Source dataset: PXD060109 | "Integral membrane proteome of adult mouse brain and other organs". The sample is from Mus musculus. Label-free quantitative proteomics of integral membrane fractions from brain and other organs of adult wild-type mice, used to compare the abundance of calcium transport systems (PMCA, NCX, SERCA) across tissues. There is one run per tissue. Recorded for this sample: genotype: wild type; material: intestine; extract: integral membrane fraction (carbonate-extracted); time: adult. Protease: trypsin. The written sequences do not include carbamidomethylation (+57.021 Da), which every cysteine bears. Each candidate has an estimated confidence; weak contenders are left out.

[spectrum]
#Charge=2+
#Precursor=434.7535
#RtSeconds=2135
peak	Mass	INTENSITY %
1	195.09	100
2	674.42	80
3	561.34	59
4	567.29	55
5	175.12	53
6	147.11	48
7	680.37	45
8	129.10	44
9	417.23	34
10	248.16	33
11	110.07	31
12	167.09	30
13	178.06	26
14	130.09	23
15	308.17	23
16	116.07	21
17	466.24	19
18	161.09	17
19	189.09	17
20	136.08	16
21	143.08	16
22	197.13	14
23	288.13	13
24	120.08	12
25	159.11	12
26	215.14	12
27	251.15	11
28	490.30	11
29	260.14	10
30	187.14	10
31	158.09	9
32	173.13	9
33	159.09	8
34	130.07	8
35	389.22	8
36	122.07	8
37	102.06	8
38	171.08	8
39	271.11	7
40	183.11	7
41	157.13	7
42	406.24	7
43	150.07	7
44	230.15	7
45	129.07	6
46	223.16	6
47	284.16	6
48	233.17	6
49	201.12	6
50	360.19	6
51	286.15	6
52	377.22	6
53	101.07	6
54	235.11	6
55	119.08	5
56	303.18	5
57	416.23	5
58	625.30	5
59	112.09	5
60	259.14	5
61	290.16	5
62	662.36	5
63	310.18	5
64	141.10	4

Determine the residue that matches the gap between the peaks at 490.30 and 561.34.
A difference of 71.04 is observed; it matches alanine (A), residue mass 71.04.

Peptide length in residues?
8 residues in total.

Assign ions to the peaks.
b2 = 195.09, y6 = 674.42, y5 = 561.34, y1 = 175.12, imm H = 110.07, a2 = 167.09, b3 = 308.17, y4 = 490.30, y1-NH3 = 158.09, y7++ = 406.24, y3-NH3 = 360.19, imm R-NH3 = 112.09, y2-NH3 = 259.14, b3-H2O = 290.16

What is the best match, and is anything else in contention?
GHLALTTR (prob. 0.99)

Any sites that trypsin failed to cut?
It has none.